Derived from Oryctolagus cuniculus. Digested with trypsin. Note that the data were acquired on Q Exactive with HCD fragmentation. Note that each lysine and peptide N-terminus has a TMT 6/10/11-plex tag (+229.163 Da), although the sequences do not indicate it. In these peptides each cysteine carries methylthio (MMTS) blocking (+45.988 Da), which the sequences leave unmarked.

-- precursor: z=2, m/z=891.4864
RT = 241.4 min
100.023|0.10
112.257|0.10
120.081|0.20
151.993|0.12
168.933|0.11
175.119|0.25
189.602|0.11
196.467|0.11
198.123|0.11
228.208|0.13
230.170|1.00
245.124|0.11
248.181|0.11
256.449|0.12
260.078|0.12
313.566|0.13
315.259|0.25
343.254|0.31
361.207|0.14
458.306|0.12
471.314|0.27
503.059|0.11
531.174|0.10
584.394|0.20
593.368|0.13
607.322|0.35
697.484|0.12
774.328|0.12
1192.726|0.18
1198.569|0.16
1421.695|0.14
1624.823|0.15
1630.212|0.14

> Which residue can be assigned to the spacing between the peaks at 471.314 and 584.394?
The gap comes to 113.080. The residue that fits is leucine or isoleucine (L/I), residue mass 113.084.

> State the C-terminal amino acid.
Arginine (R)

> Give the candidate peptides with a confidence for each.
1. LQIITDFDMTLSR	99%

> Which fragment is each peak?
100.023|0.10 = ?
112.257|0.10 = ?
120.081|0.20 = imm(F)
151.993|0.12 = ?
168.933|0.11 = ?
175.119|0.25 = y1
189.602|0.11 = ?
196.467|0.11 = ?
198.123|0.11 = ?
228.208|0.13 = ?
230.170|1.00 = intact tag
245.124|0.11 = y2-NH3
248.181|0.11 = ?
256.449|0.12 = ?
260.078|0.12 = ?
313.566|0.13 = ?
315.259|0.25 = a1
343.254|0.31 = b1
361.207|0.14 = ?
458.306|0.12 = ?
471.314|0.27 = b2
503.059|0.11 = ?
531.174|0.10 = ?
584.394|0.20 = b3
593.368|0.13 = ?
607.322|0.35 = y5
697.484|0.12 = b4
774.328|0.12 = ?
1192.726|0.18 = ?
1198.569|0.16 = y10
1421.695|0.14 = y12-H2O
1624.823|0.15 = ?
1630.212|0.14 = ?

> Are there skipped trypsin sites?
None were missed.

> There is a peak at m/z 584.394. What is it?
The signal at m/z 584.394 corresponds to b3, namely the first 3 residues (LQI), charge 1+.